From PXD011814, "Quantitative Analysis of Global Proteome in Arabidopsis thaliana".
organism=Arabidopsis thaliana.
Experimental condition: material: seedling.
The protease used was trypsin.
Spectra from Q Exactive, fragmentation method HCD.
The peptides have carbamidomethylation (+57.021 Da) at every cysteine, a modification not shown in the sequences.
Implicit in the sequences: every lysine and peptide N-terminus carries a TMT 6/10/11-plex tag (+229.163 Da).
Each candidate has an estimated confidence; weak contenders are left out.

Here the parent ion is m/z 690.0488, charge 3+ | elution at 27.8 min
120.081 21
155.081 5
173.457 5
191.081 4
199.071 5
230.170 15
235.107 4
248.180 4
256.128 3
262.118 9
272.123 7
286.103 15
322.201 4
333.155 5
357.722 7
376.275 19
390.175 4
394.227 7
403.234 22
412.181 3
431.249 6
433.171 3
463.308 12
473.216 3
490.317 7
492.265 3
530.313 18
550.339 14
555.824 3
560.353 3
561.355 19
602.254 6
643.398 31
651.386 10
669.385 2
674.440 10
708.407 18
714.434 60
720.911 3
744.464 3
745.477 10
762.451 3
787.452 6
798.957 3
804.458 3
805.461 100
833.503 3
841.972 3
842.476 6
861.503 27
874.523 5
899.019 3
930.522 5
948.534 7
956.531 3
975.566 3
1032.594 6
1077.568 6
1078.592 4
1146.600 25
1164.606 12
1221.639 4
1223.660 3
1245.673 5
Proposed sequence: NSVLAFSESVPGTSSK (confident, 99%)
Elemental formula: C85[13C]8H152N20[15N]2O30
Calculated mass: 2067.1254 Da
Precursor mass error: -0.4 ppm
Share of listed intensity explained: 70%
Neutral mass: 2067.125 Da
Identified fragments:
120.081 21 imm. F
155.081 5 int PG
173.457 5 none
191.081 4 none
199.071 5 none
230.170 15 intact tag
235.107 4 int FS
248.180 4 none
256.128 3 int PGT
262.118 9 none
272.123 7 none
286.103 15 none
322.201 4 none
333.155 5 none
357.722 7 none
376.275 19 y1
390.175 4 none
394.227 7 y6-H2O++
403.234 22 y6++
412.181 3 none
431.249 6 b2
433.171 3 none
463.308 12 y2
473.216 3 none
490.317 7 none
492.265 3 none
530.313 18 b3
550.339 14 y3
555.824 3 none
560.353 3 none
561.355 19 none
602.254 6 none
643.398 31 b4
651.386 10 y4
669.385 2 none
674.440 10 none
708.407 18 y5
714.434 60 b5
720.911 3 none
744.464 3 none
745.477 10 none
762.451 3 none
787.452 6 y6-H2O
798.957 3 none
804.458 3 none
805.461 100 y6
833.503 3 a6
841.972 3 none
842.476 6 none
861.503 27 b6
874.523 5 none
899.019 3 none
930.522 5 b7-H2O
948.534 7 b7
956.531 3 none
975.566 3 none
1032.594 6 none
1077.568 6 b8
1078.592 4 none
1146.600 25 b9-H2O
1164.606 12 b9
1221.639 4 none
1223.660 3 none
1245.673 5 b10-H2O